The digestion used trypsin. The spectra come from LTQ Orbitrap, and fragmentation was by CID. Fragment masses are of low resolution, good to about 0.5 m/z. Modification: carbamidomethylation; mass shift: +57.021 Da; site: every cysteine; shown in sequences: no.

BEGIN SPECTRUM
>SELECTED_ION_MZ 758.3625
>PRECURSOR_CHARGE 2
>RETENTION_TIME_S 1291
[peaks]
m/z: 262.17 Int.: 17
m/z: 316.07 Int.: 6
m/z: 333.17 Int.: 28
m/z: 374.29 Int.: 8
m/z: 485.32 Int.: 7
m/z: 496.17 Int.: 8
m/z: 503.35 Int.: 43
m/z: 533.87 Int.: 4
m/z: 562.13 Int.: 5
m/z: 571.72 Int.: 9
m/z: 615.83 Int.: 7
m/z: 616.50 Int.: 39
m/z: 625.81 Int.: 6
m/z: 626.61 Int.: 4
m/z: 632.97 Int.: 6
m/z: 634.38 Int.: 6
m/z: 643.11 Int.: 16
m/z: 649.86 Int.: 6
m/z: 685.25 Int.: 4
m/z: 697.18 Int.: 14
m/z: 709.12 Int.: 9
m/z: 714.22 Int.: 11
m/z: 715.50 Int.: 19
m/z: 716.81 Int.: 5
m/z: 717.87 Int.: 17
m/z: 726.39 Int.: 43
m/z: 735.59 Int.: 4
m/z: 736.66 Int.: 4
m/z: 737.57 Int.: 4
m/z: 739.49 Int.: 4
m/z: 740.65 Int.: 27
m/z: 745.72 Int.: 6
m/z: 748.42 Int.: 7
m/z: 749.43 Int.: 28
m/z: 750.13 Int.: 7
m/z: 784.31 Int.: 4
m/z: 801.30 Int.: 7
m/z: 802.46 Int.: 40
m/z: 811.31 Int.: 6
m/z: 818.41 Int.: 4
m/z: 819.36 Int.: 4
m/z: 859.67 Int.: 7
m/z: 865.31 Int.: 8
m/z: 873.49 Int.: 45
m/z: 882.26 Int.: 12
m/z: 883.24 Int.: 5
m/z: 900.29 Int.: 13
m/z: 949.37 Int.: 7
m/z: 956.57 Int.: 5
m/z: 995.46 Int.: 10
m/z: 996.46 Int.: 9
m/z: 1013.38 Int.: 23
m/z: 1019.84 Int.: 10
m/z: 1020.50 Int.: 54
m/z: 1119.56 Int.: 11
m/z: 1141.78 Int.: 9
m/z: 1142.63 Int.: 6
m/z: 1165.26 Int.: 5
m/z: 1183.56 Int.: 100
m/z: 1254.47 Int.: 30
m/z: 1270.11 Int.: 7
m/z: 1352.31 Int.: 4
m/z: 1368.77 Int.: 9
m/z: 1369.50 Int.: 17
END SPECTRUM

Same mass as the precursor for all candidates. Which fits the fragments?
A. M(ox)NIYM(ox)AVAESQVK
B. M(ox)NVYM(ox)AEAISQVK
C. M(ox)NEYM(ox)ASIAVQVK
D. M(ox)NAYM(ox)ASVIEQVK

Chosen: D (M(ox)NAYM(ox)ASVIEQVK).

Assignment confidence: 0.99
Marked peaks:
| m/z | ion |
|---|---|
| 374.29 | y3 |
| 503.35 | y4 |
| 616.50 | y5 |
| 715.50 | y6 |
| 802.46 | y7 |
| 873.49 | y8 |
| 1020.50 | y9 |
| 1183.56 | y10 |
| 1254.47 | y11 |
| 1368.77 | y12 |
| 262.17 | b2 |
| 333.17 | b3 |
| 496.17 | b4 |
| 643.11 | b5 |
| 714.22 | b6 |
| 801.30 | b7 |
| 900.29 | b8 |
| 1013.38 | b9 |
| 1369.50 | b12 |
| 485.32 | y4-H2O |
| 316.07 | b3-NH3 |
| 697.18 | b6-NH3 |
| 882.26 | b8-H2O |
| 995.46 | b9-H2O |
| 749.43 | prec-H2O++ |